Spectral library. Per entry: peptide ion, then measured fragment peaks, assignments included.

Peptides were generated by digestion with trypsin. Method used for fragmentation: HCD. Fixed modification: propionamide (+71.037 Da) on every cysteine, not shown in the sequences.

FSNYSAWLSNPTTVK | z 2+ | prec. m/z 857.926
120.08	100	Imm-F
126.39	4	?
129.10	10	y1-H2O
130.09	12	y1-NH3
133.73	4	?
136.08	17	Imm-Y
147.11	24	y1
159.09	14	Imm-W
162.09	7	?
174.39	3	?
175.36	3	?
189.10	6	?
199.11	3	internal-PT
202.08	18	internal-SN
207.11	19	a2
217.10	8	b2-H2O
233.09	10	?
235.11	22	b2
246.18	12	y2
250.12	41	internal-NY-CO
251.12	4	?
258.12	5	internal-AW
261.09	4	?
264.13	5	?
271.11	5	?
272.18	5	?
276.29	4	?
278.11	24	internal-NY
282.14	7	?
288.13	6	?
301.27	9	?
304.13	9	internal-YSA-H2O
306.15	4	?
320.12	4	?
322.14	4	internal-YSA
330.11	6	?
331.14	25	b3-H2O
345.15	10	internal-SAW
347.13	10	internal-SNY-H2O
347.23	20	y3
349.15	43	b3
353.15	5	?
365.15	17	internal-SNY
373.15	6	?
381.22	8	?
391.16	5	?
399.13	4	?
399.22	6	internal-PTTV
401.15	5	?
417.14	10	?
417.23	4	?
418.17	11	?
419.16	4	?
434.17	4	?
448.28	4	y4
452.18	4	internal-SNYS
458.24	7	internal-SAWL
465.21	4	?
466.21	5	?
467.19	9	?
470.16	5	?
471.20	5	?
484.22	27	a4
487.19	7	?
488.18	11	?
505.20	5	?
512.22	16	b4
527.32	5	y5-H2O
545.33	95	y5
581.24	6	?
595.32	7	?
599.24	6	b5
607.25	7	?
625.27	6	?
635.25	6	?
652.27	11	b6-H2O
653.26	10	b6-NH3
659.37	30	y6
670.28	8	b6
746.40	82	y7
840.48	4	?
841.46	8	?
878.44	24	?
918.41	9	?
977.49	8	?
1028.54	5	y9-NH3
1045.57	83	y9
1048.55	8	?
1116.60	56	y10
1185.63	7	y11-H2O
1203.64	81	y11
1244.65	5	?
1366.70	17	y12
Match confidence: very strong

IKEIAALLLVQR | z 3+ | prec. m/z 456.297
101.07	3	Imm-Q
102.06	5	Imm-E
112.09	5	Imm-R-NH3
115.09	5	internal-AA-CO
115.40	3	?
116.07	4	?
120.08	31	?
121.83	2	?
122.08	3	?
126.07	3	?
129.07	3	?
129.10	22	?
130.07	3	?
130.09	5	?
131.29	2	?
136.08	9	?
141.06	2	?
141.10	4	?
143.08	2	internal-AA
143.12	5	?
147.11	5	?
157.13	7	internal-IA-CO
158.09	5	y1-NH3
159.09	7	?
166.09	5	?
169.13	3	?
171.11	2	?
173.13	4	?
175.12	43	y1
181.10	3	?
183.11	4	?
185.13	4	internal-IA
185.17	7	internal-LV-CO
199.18	20	internal-LL-CO
200.14	3	internal-VQ-CO
201.12	33	?
211.15	3	?
213.16	4	internal-LV
214.12	2	?
215.14	4	internal-EI-CO
223.11	5	?
225.16	3	b2-NH3
227.18	8	internal-LL
228.13	9	internal-VQ
229.12	11	?
232.14	4	?
242.19	4	b2
243.13	4	internal-EI
244.09	8	?
256.16	4	internal-IAA
258.17	3	y4 2+
263.14	2	?
286.15	13	y2-NH3
288.20	3	?
301.26	6	?
303.18	28	y2
314.17	3	internal-EIA
327.21	3	?
357.18	5	?
367.20	3	?
368.19	3	?
369.25	5	internal-IAAL
371.23	6	b3
384.26	3	?
385.21	9	?
399.22	3	?
402.24	83	y3
425.24	3	?
442.26	4	internal-KEIA
459.27	7	?
470.26	4	?
484.31	4	b4
492.23	2	?
498.29	5	?
509.09	2	?
513.30	9	?
515.33	100	y4
533.35	6	?
541.30	7	?
555.35	9	b5
556.36	3	?
572.36	3	?
573.35	3	?
598.39	3	a6
608.37	3	b6-H2O
611.41	3	?
612.42	4	?
626.39	37	b6
628.41	41	y5
654.38	4	?
662.33	3	?
668.43	6	?
711.48	5	a7
739.47	35	b7
852.56	10	b8
965.64	3	b9
Match confidence: very strong

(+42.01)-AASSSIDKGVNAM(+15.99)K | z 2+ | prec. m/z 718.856
101.07	2	?
102.05	6	?
109.04	29	?
122.08	2	?
129.07	2	?
129.10	23	y1-H2O
130.09	7	y1-NH3
136.08	3	?
147.11	14	y1
157.06	3	?
157.10	3	a2
159.08	4	?
175.12	9	?
185.09	14	b2
186.09	3	?
187.07	4	?
187.14	2	?
194.13	100	?
201.09	2	?
202.08	4	?
213.09	2	?
216.34	3	?
222.12	51	?
226.12	2	?
227.10	2	?
228.10	2	?
230.15	4	y2-CH4SO
244.09	5	?
244.13	3	a3
254.11	7	b3-H2O
261.12	2	?
272.12	8	b3
288.20	2	?
294.15	6	y2
301.18	2	y3-CH4SO
323.13	3	?
329.19	4	?
336.16	4	?
341.15	7	b4-H2O
346.14	3	?
359.15	2	b4
365.18	3	y3
393.21	2	?
397.21	2	?
400.23	4	?
407.23	3	?
410.17	5	?
415.23	3	y4-CH4SO
428.18	6	b5-H2O
457.21	3	?
471.26	2	?
479.23	3	y4
507.71	4	?
528.29	3	?
541.26	2	b6-H2O
558.23	2	?
571.32	3	y6-CH4SO
572.25	2	?
585.31	9	?
586.30	3	?
605.29	5	?
606.28	2	?
626.80	2	?
635.32	5	y6
641.37	2	?
655.35	2	?
669.29	14	?
683.29	2	?
686.86	10	parent-CH4SO 2+
700.37	3	?
701.36	2	?
706.34	2	?
709.81	2	?
710.32	2	?
763.41	2	y7
770.33	4	?
771.36	3	?
814.43	4	y8-CH4SO
828.39	2	?
853.38	2	?
878.43	5	y8
886.43	4	?
932.41	2	?
950.42	13	?
958.49	3	b10
959.47	2	?
991.51	3	y9
1014.40	10	?
1037.46	4	?
1078.55	3	y10
1087.51	7	?
1101.59	2	y11-CH4SO
1118.49	3	?
1133.49	3	?
1151.50	21	?
1165.58	2	y11
1197.50	3	?
1198.46	3	?
1215.50	15	?
1290.56	2	?
Match confidence: very strong